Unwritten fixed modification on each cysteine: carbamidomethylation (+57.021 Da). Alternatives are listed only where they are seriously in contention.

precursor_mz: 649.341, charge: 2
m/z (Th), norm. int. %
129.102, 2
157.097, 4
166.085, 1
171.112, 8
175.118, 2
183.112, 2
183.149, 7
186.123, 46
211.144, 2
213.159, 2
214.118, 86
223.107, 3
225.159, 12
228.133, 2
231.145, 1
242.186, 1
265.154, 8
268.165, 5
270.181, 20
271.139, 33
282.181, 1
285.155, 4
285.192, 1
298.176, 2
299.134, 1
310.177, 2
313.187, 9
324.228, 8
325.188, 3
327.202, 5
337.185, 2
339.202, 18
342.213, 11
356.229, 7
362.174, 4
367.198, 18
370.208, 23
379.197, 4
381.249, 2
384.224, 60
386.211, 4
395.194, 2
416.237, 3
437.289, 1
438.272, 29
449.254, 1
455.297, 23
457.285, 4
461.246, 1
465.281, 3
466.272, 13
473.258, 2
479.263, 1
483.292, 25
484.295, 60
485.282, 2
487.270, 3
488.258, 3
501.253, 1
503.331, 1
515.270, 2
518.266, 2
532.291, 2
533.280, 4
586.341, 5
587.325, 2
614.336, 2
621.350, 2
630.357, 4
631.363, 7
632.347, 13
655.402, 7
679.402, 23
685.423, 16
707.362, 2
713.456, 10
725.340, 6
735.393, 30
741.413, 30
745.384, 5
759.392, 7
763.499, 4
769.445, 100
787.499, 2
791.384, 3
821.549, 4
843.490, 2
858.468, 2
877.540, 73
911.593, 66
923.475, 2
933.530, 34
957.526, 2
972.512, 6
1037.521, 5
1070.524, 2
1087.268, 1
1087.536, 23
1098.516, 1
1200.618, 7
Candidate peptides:
  PIDNLDNLLDR	0.80
Neutral mass: 1296.667 Da
Peak identities: 175.118 is y1; 183.149 is a2; 211.144 is b2; 298.176 is a3; 630.357 is y5; 745.384 is y6; 858.468 is y7; 972.512 is y8; 1087.536 is y9; 1200.618 is y10

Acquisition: Organism: Staphylococcus aureus. The study asks how Staphylococcus aureus maintains population fitness in stationary phase after growth with excess glucose, proposing that acetate-induced protein damage triggers ClpXP-dependent cell death by degrading antioxidant capacity. Proteomes of a clpP mutant and wild type were compared in stationary phase, with three biological replicates per group. The digestion used trypsin. What were the spectra measured on? Orbitrap Fusion Lumos.